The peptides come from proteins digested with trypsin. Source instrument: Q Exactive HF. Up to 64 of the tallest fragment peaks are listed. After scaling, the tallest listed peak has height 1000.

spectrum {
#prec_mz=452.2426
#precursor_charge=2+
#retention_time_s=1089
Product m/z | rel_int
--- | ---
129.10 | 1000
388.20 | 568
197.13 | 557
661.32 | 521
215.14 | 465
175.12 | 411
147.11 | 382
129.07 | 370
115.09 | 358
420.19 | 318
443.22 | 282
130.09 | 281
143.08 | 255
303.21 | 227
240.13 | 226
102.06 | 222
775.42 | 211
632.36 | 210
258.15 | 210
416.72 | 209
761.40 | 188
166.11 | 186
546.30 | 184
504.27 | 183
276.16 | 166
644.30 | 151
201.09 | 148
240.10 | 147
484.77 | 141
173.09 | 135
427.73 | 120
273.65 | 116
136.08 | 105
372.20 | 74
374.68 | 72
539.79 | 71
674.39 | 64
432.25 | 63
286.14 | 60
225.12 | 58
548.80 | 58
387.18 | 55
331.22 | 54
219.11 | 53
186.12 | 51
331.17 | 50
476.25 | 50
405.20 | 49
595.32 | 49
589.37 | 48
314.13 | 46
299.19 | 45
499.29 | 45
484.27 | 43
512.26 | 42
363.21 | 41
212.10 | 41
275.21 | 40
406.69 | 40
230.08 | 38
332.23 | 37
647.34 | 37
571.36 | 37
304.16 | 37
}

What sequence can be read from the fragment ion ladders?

The 2+ precursor at m/z 452.2426 corresponds to a neutral mass of 902.471 Da.

y series, reading in from the C-terminus, initial value water plus a proton (19.018):
y1 147.11: +128.09 = K
y2 276.16: +129.05 = E
y3 405.20: +129.04 = E
y4 504.27: +99.07 = V
y5 632.36: +128.09 = K
y6 761.40: +129.04 = E
From the final y ion to the whole peptide (MH+): 142.08 = possibly A + A

Here is the b series, read from the N-terminus and starting from a proton (1.007):
b2 143.08: +142.07 = possibly A + A
b(n) 499.29: +356.21 = an unresolved gap
Remaining mass between the last b ion and MH+ - H2O: 386.18 = an unresolved gap

These steps get as far as (142.07 Da)EKVEEK, leaving the gaps open.

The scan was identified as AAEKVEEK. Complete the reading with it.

The gap of 142.07 is AA, calculated 142.074.
Whole peptide: calculated 902.471 Da, measured 902.471.

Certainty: 0.99
Ion assignments:
102.06	immonium E
115.09	a2
129.10	y1-18
130.09	y1-17
143.08	b2
147.11	y1
258.15	y2-18
276.16	y2
372.20	y6-18(2+)
387.18	y3-18
405.20	y3
416.72	y7(2+)
499.29	b5
504.27	y4
632.36	y5
761.40	y6